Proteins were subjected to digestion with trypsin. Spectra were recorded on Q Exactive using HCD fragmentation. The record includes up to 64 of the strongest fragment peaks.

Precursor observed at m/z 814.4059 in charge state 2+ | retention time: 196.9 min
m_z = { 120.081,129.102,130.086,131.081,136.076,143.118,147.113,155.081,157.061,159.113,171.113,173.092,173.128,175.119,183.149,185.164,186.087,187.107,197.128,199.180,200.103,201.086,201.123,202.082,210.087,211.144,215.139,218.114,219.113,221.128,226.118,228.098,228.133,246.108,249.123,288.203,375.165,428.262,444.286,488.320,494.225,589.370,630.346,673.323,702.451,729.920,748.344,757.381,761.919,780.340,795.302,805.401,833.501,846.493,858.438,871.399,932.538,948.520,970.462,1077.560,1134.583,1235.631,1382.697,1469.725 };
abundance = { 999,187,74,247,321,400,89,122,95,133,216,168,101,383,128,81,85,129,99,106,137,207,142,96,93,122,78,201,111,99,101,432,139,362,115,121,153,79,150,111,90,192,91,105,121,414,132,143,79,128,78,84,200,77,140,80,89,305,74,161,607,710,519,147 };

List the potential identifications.
(cam)-TSFTGEDMLTTVLR
P(correct): 0.85

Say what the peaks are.
120.081: F immonium
1235.631: y11
1134.583: y10
1382.697: y12
228.098: b2-H2O
175.119: y1
246.108: b2
948.520: y8
131.081: a1
218.114: a2
589.370: y5
1077.560: y9
375.165: b3-H2O
1469.725: y13
201.123: TV internal
288.203: y2
702.451: y6
249.123: FT internal
488.320: y4
173.128: TV-CO internal
221.128: FT-CO internal
197.128: LT-H2O internal
494.225: b4
805.401: p-H2O(2+)
215.139: LT internal

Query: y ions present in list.
y1, y2, y4, y5, y6, y8, y9, y10, y11, y12 and y13.

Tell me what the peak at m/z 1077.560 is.
m/z 1077.560 corresponds to y9, i.e. the last 9 residues (EDMLTTVLR), charge 1+.

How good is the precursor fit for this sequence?
The error is +3.0 ppm, given a calculated m/z of 814.4034.